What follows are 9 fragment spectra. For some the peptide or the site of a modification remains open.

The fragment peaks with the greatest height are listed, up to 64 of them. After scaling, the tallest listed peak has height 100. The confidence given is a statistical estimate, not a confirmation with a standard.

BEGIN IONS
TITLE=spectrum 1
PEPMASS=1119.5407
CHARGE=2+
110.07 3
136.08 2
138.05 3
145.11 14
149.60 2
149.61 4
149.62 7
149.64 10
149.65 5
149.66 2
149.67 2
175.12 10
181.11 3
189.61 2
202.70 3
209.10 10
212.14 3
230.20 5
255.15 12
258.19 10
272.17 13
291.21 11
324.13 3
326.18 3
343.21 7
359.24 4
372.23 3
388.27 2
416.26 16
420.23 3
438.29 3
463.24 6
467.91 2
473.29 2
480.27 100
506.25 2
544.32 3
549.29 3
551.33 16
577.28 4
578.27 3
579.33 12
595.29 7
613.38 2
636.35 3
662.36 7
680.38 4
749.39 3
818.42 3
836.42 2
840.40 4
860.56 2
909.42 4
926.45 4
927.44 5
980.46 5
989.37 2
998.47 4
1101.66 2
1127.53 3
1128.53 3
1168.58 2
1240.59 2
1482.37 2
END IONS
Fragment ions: 175.12: y1 +R | 272.17: y2 +P | 343.21: y3 +A | 480.27: y4 +H | 595.29: y5 +N(+0.98) | 926.45: y8 +PYA | 1127.53: y11 +GSG | 1240.59: y12 +I | 258.19: b1 +(+144.10)-L | 359.24: b2 +T | 416.26: b3 +G | 579.33: b4 +Y | 680.38: b5 +T | 840.40: b6 +C(+57.02) | 927.44: b7 +S | 998.47: b8 +A | 1168.58: b10 +IG | 255.15: y2-NH3 | 326.18: y3-NH3 | 463.24: y4-NH3 | 578.27: y5-NH3 | 662.36: b5-H2O | 909.42: b7-H2O | 980.46: b8-H2O | 230.20: a1 | 388.27: a3 | 551.33: a4 | 181.11: internal-HA-CO | 209.10: internal-HA | 324.13: internal-AN(+0.98)H | 110.07: Imm-H | 136.08: Imm-Y | 145.11: intact tag | 1128.53: y11+i
Proposed sequence: (+144.10)-LTGYTC(+57.02)SAIGSGPYAN(+0.98)HAPR
Probability: 99%
Other possibilities: none
Monoisotopic mass: 2237.0657 Da; Mass error: +0.5 ppm; Matched intensity: 75%; Protein's organism: Mus musculus

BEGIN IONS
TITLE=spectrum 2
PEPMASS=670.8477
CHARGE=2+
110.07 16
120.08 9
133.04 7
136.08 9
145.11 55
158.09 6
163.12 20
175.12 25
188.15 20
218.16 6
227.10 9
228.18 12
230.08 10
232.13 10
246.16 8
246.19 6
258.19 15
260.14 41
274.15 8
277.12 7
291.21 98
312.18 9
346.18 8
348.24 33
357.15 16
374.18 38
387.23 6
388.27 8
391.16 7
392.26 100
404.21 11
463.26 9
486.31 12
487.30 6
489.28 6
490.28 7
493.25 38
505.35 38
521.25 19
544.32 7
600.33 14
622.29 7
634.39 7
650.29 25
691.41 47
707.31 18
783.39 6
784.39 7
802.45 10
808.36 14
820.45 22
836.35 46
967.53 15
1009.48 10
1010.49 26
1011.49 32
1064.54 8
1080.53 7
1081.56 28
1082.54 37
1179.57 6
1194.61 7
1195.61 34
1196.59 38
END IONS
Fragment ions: 291.21: y1 +K(+144.10) | 392.26: y2 +T | 505.35: y3 +I | 634.39: y4 +E | 691.41: y5 +G | 820.45: y6 +E | 967.53: y7 +F | 1081.56: y8 +N | 260.14: b1 +(+144.10)-N(+0.98) | 374.18: b2 +N | 521.25: b3 +F | 650.29: b4 +E | 707.31: b5 +G | 836.35: b6 +E | 802.45: y6-H2O | 1064.54: y8-NH3 | 357.15: b2-NH3 | 346.18: a2 | 493.25: a3 | 622.29: a4 | 808.36: a6 | 277.12: internal-FE | 391.16: internal-NFE | 120.08: Imm-F | 145.11: intact tag
Proposed sequence: (+144.10)-N(+0.98)NFEGEITK(+144.10)
Probability: 99%
Other possibilities: none
Monoisotopic mass: 1339.6863 Da; Mass error: -4.1 ppm; Matched intensity: 58%; Protein's organism: Mus musculus

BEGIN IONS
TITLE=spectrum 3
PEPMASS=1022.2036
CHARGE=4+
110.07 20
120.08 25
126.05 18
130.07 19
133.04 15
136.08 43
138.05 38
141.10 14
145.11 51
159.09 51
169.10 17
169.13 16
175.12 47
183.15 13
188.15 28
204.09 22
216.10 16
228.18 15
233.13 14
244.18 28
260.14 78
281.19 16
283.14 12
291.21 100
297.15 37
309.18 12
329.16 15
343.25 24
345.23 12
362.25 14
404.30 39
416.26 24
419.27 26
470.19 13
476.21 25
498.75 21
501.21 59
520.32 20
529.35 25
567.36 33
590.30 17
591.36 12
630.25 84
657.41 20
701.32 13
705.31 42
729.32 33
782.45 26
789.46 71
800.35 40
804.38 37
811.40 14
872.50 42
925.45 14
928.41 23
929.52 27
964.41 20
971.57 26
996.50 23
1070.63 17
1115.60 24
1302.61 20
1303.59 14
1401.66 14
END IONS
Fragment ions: 291.21: y1 +K(+144.10) | 362.25: y2 +A | 419.27: y3 +G | 520.32: y4 +T | 591.36: y5 +A | 789.46: y7 +PT | 705.31: b5 | 804.38: b6 +V | 964.41: b7 +C(+57.02) | 345.23: y2-NH3 | 120.08: Imm-F | 133.04: Imm-C(cam) | 159.09: Imm-W | 145.11: intact tag
Proposed sequence: (+144.10)-GTC(+57.02)NQVC(+57.02)MSQMC(+57.02)TFDTLNDLC(+57.02)GWSWVPTATGAK(+144.10) via the M+1 peak
Probability: 50%
Other possibilities: (+144.10)-GTC(+57.02)NQVC(+57.02)MSQMC(+57.02)TFDTLN(+0.98)DLC(+57.02)GWSWVPTATGAK(+144.10) (confidence 30%); (+144.10)-GTC(+57.02)NQVC(+57.02)MSQ(+0.98)MC(+57.02)TFDTLNDLC(+57.02)GWSWVPTATGAK(+144.10) (confidence 10%)

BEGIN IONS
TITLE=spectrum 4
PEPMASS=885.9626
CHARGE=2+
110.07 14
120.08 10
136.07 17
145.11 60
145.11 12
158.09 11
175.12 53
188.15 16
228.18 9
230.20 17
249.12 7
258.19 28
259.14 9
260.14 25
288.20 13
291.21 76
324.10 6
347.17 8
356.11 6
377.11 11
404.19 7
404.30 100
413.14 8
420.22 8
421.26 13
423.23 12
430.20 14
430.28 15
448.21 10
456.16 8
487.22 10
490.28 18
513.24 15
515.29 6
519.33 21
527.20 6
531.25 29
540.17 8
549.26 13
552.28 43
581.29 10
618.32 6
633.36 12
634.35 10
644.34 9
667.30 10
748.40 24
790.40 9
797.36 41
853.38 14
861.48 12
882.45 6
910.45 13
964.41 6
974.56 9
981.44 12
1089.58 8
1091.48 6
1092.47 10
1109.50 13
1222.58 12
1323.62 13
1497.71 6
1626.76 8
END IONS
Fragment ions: 291.21: y1 +K(+144.10) | 404.30: y2 +L | 519.33: y3 +D | 634.35: y4 +N(+0.98) | 748.40: y5 +N | 861.48: y6 +L | 974.56: y7 +L | 1089.58: y8 +D | 258.19: b1 +(+144.10)-I | 421.26: b2 +Y | 581.29: b3 +C(+57.02) | 797.36: b5 +TD | 910.45: b6 +L | 230.20: a1 | 882.45: a6 | 377.11: internal-C(+57.02)TD | 540.17: internal-YC(+57.02)TD | 136.07: Imm-Y | 145.11: intact tag
Proposed sequence: (+144.10)-IYC(+57.02)TDLLNN(+0.98)DLK(+144.10)
Probability: 80%
Other possibilities: (+144.10)-IYC(+57.02)TDLLN(+0.98)NDLK(+144.10) (confidence 20%)
Protein's organism: Mus musculus

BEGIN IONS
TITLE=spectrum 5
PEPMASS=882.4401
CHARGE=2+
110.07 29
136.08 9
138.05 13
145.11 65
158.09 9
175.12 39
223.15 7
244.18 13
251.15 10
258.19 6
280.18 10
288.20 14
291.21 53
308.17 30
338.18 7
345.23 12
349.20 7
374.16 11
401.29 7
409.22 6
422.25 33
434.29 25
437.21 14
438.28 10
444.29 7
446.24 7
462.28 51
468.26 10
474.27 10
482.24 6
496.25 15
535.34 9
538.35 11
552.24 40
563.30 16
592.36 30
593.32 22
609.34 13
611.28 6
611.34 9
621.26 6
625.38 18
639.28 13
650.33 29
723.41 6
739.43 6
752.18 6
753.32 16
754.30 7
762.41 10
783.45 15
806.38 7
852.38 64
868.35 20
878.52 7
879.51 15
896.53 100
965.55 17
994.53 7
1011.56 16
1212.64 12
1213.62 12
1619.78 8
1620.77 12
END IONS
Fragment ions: 175.12: y1 +R | 288.20: y2 +L | 401.29: y3 +L | 538.35: y4 +H | 625.38: y5 +S | 783.45: y7 +GT | 896.53: y8 +L | 1011.56: y9 +N(+0.98) | 1212.64: y11 +SN | 308.17: b1 +(+144.10)-Y | 437.21: b2 +E | 552.24: b3 +D | 639.28: b4 +S | 753.32: b5 +N | 868.35: b6 +N(+0.98) | 158.09: y1-NH3 | 878.52: y8-H2O | 879.51: y8-NH3 | 994.53: y9-NH3 | 621.26: b4-H2O | 280.18: a1 | 409.22: a2 | 611.28: a4 | 223.15: internal-HL-CO | 251.15: internal-HL | 338.18: internal-SHL | 110.07: Imm-H | 136.08: Imm-Y | 145.11: intact tag
Proposed sequence: (+144.10)-YEDSNN(+0.98)LGTSHLLR
Probability: 99%
Other possibilities: none
Monoisotopic mass: 1762.8608 Da; Mass error: +2.8 ppm; Matched intensity: 49%; Protein's organism: Mus musculus

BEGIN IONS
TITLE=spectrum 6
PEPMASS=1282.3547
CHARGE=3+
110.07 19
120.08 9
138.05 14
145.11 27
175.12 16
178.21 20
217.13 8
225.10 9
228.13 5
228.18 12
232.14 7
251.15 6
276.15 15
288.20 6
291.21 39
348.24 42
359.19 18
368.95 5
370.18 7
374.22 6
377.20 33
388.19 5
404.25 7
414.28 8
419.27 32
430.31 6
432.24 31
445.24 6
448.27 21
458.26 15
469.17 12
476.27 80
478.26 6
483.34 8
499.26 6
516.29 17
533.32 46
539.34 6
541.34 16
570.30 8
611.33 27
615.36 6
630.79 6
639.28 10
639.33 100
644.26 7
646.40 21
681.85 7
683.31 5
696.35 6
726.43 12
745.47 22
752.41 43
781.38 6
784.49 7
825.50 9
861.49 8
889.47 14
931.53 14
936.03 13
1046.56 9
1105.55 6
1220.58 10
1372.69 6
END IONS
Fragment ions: 291.21: y1 +K(+144.10) | 348.24: y2 +G | 419.27: y3 +A | 533.32: y4 +N | 646.40: y5 +I | 745.47: y6 +V | 931.53: y8 +AD | 1046.56: y9 +D | 936.03: y15(2+) | 276.15: b1 +(+144.10)-M | 377.20: b2 +T | 476.27: b3 +V | 639.33: b4 +Y | 752.41: b5 +L | 889.47: b6 +H | 445.24: b6(2+) | 1105.55: b8 +SE | 1220.58: b9 +N(+0.98) | 516.29: y4-NH3 | 359.19: b2-H2O | 458.26: b3-H2O | 630.79: b10-NH3(2+) | 448.27: a3 | 611.33: a4 | 225.10: internal-HS | 228.13: internal-IN | 251.15: internal-LH | 469.17: internal-HSEN(+0.98) | 483.34: internal-PLK(+144.10) | 615.36: internal-K(+144.10)NEV | 726.43: internal-PLK(+144.10)NE | 110.07: Imm-H | 120.08: Imm-F | 145.11: intact tag
Proposed sequence: (+144.10)-MTVYLHSEN(+0.98)GILGLGPFPLK(+144.10)NEVDADVINAGK(+144.10)
Probability: 90%
Other possibilities: none
Monoisotopic mass: 3844.0446 Da; Mass error: -0.6 ppm; Matched intensity: 74%

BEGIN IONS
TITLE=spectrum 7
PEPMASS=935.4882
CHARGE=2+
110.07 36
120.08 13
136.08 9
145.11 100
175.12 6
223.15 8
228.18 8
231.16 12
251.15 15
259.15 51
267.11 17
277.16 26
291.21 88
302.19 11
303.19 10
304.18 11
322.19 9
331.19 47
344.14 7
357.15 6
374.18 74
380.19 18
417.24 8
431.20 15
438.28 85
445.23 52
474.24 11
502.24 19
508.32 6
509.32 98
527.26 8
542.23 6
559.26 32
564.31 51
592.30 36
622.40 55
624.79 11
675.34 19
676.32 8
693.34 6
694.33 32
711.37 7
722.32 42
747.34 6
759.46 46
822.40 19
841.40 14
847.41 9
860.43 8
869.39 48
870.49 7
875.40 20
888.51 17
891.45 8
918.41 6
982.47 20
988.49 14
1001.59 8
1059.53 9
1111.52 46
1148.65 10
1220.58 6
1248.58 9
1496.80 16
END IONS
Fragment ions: 291.21: y1 +K(+144.10) | 438.28: y2 +F | 509.32: y3 +A | 622.40: y4 +L | 759.46: y5 +H | 888.51: y6 +E | 1001.59: y7 +L | 1148.65: y8 +F | 1496.80: y12 | 259.15: b1 +(+144.10)-N | 374.18: b2 +N(+0.98) | 431.20: b3 +G | 502.24: b4 +A | 559.26: b5 +G | 722.32: b6 +Y | 869.39: b7 +F | 982.47: b8 +L | 1111.52: b9 +E | 1248.58: b10 +H | 624.79: b10(2+) | 870.49: y6-H2O | 357.15: b2-NH3 | 542.23: b5-NH3 | 231.16: a1 | 474.24: a4 | 694.33: a6 | 841.40: a7 | 1220.58: a10 | 223.15: internal-HL-CO | 251.15: internal-HL | 267.11: internal-EH | 322.19: internal-HLA | 380.19: internal-LEH | 527.26: internal-FLEH | 110.07: Imm-H | 120.08: Imm-F | 136.08: Imm-Y | 145.11: intact tag
Proposed sequence: (+144.10)-NN(+0.98)GAGYFLEHLAFK(+144.10)
Probability: 99%
Other possibilities: none
Monoisotopic mass: 1868.9665 Da; Mass error: -2.5 ppm; Matched intensity: 73%; Protein's organism: Mus musculus

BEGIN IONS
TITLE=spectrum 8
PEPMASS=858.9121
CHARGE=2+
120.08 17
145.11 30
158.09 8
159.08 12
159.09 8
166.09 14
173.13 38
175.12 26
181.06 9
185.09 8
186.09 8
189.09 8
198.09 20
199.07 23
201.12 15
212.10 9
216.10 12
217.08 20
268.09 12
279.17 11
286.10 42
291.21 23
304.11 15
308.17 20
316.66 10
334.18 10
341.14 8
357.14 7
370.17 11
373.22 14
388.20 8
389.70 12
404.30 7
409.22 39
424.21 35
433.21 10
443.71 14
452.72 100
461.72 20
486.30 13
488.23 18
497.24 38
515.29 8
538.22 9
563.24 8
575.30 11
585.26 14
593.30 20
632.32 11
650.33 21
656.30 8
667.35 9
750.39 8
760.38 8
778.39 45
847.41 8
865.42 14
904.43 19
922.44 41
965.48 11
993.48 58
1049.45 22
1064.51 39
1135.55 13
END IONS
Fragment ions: 166.09: y1 +F | 279.17: y2 +L | 308.17: b1 +(+144.10)-Y | 409.22: b2 +T | 593.30: b4 +PS | 650.33: b5 +G | 778.39: b6 +Q | 865.42: b7 +S | 922.44: b8 +G | 993.48: b9 +A | 1064.51: b10 +A | 1135.55: b11 +A | 575.30: b4-H2O | 632.32: b5-H2O | 760.38: b6-H2O | 847.41: b7-H2O | 904.43: b8-H2O | 750.39: a6 | 965.48: a9 | 198.09: internal-SGA-H2O | 216.10: internal-SGA | 286.10: internal-SES-H2O | 304.11: internal-SES | 370.17: internal-PSGQ | 120.08: Imm-F | 145.11: intact tag
Proposed sequence: (+144.10)-YTPSGQSGAAASESLF
Probability: 99%
Other possibilities: none
Monoisotopic mass: 1715.8124 Da; Mass error: -1.6 ppm; Matched intensity: 47%; Protein's organism: Mus musculus

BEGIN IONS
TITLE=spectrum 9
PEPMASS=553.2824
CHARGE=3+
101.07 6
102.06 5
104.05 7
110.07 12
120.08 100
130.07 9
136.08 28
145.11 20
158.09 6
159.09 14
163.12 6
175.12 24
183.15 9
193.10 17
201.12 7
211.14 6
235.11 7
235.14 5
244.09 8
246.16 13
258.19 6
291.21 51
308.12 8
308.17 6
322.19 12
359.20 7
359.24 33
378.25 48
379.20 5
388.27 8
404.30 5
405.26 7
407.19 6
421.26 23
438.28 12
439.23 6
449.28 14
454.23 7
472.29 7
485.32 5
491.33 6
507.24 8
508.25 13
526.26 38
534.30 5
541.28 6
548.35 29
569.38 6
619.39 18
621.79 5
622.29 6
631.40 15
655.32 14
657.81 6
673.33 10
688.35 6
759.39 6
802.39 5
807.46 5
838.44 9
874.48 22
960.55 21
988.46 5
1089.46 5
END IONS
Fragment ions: none made
Proposed sequence: unknown

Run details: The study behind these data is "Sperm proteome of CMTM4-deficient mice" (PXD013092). The sample was prepared from Mus musculus. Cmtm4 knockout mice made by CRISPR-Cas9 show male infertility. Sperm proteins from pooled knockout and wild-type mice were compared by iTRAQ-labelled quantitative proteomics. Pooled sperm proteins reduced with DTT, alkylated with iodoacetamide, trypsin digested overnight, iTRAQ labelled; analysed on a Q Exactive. Recorded for this sample: material: sperm; itraq mix: Cmtm4 knockout and wild type. Proteolytic enzyme: trypsin. The mass spectrometer was Q Exactive.